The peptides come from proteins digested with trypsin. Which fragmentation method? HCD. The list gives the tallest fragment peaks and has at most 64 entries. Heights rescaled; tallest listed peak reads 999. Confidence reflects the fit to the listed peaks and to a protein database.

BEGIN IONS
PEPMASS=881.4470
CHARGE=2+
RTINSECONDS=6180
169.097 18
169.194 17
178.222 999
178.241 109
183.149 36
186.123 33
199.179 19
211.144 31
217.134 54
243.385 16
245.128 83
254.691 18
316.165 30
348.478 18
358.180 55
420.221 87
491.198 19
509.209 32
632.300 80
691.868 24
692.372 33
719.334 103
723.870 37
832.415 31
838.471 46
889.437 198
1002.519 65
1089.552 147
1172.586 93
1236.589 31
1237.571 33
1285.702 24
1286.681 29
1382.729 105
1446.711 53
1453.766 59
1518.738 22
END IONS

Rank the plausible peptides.
FPAPLM(+15.99)SLGLSPDGSTR
Confidence: very high

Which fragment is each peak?
a2 217.134
b2 245.128
b3 316.165
int(PLM(+15.99)) 358.180
y4 420.221
y6 632.300
y14-64(2+) 691.868
y14-64(2+) M+1 692.372
y7 719.334
y14(2+) 723.870
y8 832.415
y9 889.437
y10 1002.519
y11 1089.552
y12-64 1172.586
y12 1236.589
y14-64 1382.729
y14 1446.711
y15-64 1453.766

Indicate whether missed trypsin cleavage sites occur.
Zero missed sites.